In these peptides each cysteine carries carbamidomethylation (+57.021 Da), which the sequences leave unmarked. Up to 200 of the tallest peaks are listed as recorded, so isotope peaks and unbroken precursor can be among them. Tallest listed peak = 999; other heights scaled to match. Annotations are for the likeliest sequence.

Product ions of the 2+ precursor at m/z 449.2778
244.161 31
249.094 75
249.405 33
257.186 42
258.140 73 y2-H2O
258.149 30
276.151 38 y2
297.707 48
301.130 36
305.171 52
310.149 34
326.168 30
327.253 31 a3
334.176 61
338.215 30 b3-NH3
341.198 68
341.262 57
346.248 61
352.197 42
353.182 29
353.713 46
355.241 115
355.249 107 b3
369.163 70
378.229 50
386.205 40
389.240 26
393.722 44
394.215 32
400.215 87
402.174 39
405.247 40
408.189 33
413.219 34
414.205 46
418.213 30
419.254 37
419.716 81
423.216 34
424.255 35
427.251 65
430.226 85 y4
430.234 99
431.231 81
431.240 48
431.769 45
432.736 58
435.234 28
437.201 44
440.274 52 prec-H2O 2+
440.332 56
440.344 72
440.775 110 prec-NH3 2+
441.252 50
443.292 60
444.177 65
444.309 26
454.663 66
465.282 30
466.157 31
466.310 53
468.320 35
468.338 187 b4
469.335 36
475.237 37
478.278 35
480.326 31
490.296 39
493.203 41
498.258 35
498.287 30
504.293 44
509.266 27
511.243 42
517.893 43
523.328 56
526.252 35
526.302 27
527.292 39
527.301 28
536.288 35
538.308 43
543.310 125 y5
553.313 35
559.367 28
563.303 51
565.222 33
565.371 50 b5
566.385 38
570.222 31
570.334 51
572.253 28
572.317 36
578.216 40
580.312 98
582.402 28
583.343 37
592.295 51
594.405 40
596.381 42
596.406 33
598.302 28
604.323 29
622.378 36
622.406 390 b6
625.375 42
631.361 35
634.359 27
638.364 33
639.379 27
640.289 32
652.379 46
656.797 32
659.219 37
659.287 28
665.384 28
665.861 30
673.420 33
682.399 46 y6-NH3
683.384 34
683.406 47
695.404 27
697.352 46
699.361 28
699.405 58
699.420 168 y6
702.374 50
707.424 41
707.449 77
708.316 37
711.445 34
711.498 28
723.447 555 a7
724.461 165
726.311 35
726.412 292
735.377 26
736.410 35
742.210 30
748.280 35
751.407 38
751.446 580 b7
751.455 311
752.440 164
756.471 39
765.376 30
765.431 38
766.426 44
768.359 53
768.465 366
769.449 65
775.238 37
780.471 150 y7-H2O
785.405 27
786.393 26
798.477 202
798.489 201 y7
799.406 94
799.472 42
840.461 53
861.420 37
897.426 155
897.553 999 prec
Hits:
* VVRIPGEK [0.99]
Error: -3.7 ppm; Share of listed intensity explained: 35%; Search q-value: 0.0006; Taxon: Chryseobacterium nematophagum

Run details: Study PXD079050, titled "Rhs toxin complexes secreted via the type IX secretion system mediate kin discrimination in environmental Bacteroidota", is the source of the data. Organism: Chryseobacterium nematophagum. Overnight culture supernatants were filtered and proteins precipitated with TCA, then digested with trypsin by FASP. Peptides were run by nanoLC on a C18 Aurora column coupled to a timsTOF HT in DDA-PASEF mode. Recorded for this sample: material: culture supernatant (secreted proteins); time: overnight culture; extract: TCA precipitation. The enzyme used for digestion was trypsin. Instrument for these spectra: timsTOF HT.